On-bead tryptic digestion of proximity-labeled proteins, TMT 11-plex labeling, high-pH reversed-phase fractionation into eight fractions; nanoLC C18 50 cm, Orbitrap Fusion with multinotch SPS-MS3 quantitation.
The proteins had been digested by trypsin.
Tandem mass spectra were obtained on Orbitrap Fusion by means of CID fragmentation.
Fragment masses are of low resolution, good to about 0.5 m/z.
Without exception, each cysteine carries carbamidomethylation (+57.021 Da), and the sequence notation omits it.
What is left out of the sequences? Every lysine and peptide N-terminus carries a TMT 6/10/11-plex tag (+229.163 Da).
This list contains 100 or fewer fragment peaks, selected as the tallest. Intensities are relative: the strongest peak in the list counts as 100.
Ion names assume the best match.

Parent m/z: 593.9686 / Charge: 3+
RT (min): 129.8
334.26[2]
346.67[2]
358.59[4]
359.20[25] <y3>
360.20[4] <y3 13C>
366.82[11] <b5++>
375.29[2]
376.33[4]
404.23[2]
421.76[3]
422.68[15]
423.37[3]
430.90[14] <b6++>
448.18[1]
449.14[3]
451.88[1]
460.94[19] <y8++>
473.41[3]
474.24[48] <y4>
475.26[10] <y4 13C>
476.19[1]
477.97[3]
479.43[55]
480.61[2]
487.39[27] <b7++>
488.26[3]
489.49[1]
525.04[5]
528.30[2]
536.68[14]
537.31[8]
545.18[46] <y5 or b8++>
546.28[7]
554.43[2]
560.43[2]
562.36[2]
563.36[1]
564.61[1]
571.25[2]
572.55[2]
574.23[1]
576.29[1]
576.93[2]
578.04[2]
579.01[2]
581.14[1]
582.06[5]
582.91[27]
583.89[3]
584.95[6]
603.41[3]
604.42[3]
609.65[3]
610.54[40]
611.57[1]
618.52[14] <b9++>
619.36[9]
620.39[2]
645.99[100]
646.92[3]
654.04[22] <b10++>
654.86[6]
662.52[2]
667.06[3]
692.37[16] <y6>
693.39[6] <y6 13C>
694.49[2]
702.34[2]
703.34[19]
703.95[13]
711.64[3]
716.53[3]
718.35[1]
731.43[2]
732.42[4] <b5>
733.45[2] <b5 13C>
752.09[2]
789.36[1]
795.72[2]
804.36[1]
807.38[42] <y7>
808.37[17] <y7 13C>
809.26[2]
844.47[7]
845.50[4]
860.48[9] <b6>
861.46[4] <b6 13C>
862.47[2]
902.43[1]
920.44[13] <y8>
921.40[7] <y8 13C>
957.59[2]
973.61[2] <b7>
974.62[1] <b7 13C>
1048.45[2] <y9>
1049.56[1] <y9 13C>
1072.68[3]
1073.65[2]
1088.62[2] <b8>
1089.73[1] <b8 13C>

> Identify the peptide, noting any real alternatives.
AM(ox)GNLQIDFADPSR
How sure: secure
Other candidates: -

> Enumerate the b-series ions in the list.
b5, b6, b7, b8, b9 and b10.

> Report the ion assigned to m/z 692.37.
The ion y6 accounts for m/z 692.37: the last 6 residues (FADPSR), charge 1+.